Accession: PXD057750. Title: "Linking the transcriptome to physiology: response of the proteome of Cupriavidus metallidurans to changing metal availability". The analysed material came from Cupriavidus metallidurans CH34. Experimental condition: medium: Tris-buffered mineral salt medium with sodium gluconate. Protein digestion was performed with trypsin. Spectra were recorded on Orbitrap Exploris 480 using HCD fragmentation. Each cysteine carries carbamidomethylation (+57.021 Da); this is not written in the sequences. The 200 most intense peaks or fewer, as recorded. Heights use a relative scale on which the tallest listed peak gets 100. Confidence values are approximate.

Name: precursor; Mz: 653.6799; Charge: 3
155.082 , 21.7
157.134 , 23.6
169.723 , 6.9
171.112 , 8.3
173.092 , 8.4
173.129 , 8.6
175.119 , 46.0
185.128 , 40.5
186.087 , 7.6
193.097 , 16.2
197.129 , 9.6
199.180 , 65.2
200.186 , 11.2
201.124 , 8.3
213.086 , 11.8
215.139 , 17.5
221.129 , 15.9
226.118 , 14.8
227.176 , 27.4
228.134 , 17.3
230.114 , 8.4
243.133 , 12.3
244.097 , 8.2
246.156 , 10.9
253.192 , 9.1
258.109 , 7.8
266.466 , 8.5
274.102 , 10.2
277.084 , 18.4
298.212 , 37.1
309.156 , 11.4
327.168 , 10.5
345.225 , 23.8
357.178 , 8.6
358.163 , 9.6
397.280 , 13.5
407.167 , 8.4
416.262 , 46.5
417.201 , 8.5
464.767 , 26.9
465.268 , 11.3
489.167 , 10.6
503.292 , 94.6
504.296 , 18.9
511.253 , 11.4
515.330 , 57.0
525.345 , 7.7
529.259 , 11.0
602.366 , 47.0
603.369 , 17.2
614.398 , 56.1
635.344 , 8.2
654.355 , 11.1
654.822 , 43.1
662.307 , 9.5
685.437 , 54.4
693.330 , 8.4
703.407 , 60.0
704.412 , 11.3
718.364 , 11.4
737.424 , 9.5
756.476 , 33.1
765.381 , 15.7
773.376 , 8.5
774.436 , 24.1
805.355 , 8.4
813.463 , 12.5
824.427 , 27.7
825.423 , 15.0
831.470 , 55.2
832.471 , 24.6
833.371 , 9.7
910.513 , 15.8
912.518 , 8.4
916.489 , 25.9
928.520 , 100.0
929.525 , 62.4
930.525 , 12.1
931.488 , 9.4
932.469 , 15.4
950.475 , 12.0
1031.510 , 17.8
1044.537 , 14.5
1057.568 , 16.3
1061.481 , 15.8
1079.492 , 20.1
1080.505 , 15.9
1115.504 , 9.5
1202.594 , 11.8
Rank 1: LAIVQETM(ox)EPGATVSAVAR [confident, 99%]
PTMs: oxidation on M8
Chemical formula: C83H143N23O29S
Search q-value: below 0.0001
Source protein: Transposase IS1087B (tnpA, Q1LK92)
Position in protein: 31-49
Taxon: Cupriavidus metallidurans
Measured neutral mass: 1958.018 Da
Order taken from the database: L1-A2, E6-M8
Annotated peaks: y10 (928.520); y5 (503.292); y10 isotope (929.525); y7 (703.407); y9 (831.470); y6 (602.366); y4 (416.262); y1 (175.119); b2 (185.128); b3 (298.212); y10++ (464.767); y9 isotope (832.471); y8 (774.436); y3 (345.225); a2 (157.134); internal PG (155.082); y5 isotope (504.296); internal M(ox)E (277.084); b9 (1031.510); internal VQ (228.134); y6 isotope (603.369); y11 (1057.568); y10-H2O (910.513); internal PGA (226.118); b4 (397.280); y9-H2O (813.463); y10 2nd isotope (930.525); y7 isotope (704.412); y10++ isotope (465.268); y2 (246.156); internal PGAT (327.168); b7-H2O (737.424); internal VQE (357.178); internal TV-CO (173.129); y15-NH3++ (773.376); internal AT (173.092); internal GAT (230.114); internal AV (171.112); internal TV (201.124); internal QE (258.109); b5 (525.345)